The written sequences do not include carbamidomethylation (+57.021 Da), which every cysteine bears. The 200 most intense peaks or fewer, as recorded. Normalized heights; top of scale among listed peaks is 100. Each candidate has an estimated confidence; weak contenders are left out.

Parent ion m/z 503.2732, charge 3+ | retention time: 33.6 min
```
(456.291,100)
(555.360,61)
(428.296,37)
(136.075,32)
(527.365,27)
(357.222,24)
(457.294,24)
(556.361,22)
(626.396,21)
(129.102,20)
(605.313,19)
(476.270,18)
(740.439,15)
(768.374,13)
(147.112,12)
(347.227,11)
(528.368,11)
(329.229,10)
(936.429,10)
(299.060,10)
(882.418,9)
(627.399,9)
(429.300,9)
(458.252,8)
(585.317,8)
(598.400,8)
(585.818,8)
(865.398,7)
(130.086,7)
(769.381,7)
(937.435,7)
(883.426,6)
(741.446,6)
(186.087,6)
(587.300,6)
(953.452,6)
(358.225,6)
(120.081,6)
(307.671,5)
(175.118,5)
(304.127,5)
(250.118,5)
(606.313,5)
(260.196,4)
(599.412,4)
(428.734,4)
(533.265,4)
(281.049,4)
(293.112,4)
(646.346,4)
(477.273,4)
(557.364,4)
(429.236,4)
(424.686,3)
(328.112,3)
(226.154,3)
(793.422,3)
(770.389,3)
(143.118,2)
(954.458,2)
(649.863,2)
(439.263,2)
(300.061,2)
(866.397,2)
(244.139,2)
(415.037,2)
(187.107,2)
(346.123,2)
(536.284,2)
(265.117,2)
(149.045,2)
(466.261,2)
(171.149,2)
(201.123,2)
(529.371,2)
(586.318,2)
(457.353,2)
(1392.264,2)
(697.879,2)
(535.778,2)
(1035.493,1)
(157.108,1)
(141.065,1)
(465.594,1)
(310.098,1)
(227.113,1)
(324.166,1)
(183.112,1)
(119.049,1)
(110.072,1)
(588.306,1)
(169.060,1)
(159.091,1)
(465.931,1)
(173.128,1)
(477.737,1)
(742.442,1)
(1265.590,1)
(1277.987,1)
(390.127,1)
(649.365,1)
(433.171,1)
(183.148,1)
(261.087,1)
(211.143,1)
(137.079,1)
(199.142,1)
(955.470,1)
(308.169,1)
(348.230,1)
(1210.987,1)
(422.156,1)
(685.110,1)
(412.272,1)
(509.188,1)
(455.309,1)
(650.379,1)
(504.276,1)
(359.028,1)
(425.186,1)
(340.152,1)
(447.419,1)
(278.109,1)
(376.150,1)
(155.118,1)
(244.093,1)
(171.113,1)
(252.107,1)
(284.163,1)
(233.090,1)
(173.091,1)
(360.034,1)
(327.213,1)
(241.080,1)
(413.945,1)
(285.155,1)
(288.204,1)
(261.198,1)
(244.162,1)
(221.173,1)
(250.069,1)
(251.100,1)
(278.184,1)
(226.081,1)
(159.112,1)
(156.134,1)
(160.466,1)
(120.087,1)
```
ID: RSIVVANYEESIK
Posterior probability: 0.99
Elemental formula: C66H110N18O22 | Mass error: -4.3 ppm | Share of listed intensity explained: 79% | Backbone bonds with an ion: 11 of 12 | Protein: 4-hydroxyphenylpyruvate dioxygenase (HPD, P32754) | Residues: 225-237
Marked peaks:
y1 147.112
y2 260.196
y3 347.227
y4 476.270
y5 605.313
y6 768.374
y7 882.418
y8 953.452
b2 244.139
b3 357.222
b4 456.291
b5 555.360
b5++ 278.184
b6 626.396
b7 740.439
y1-H2O 129.102
y1-NH3 130.086
y5-H2O 587.300
y7-NH3 865.398
y8-NH3 936.429
y9-NH3 1035.493
b2-NH3 227.113
b4-NH3 439.263
a3 329.229
a4 428.296
a5 527.365
a6 598.400
int VA-CO 143.118
int VA 171.113
int VV-CO 171.149
int SI-CO 173.128
int SI-H2O 183.112
int AN 186.087
int VV 199.142
int SI 201.123
int YE-CO 265.117
int VAN 285.155
int YE 293.112
int EES-H2O 328.112
int EES 346.123
int YEE 422.156
int YEES 509.188
imm Y 136.075
imm Y M+1 137.079
y2 M+1 261.198
y3 M+1 348.230
b3 M+1 358.225
a4 M+1 429.300
b4 M+1 457.294
y4 M+1 477.273
a5 M+1 528.368
a5 M+2 529.371
b5 M+1 556.361
b5 M+2 557.364
y5-H2O M+1 588.306
y5 M+1 606.313
b6 M+1 627.399
b7 M+1 741.446
b7 M+2 742.442
y6 M+1 769.381
y6 M+2 770.389
y7-NH3 M+1 866.397
y7 M+1 883.426
y8-NH3 M+1 937.435
y8 M+1 954.458
y8 M+2 955.470

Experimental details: This sample is of Homo sapiens origin. The data were collected using HCD fragmentation.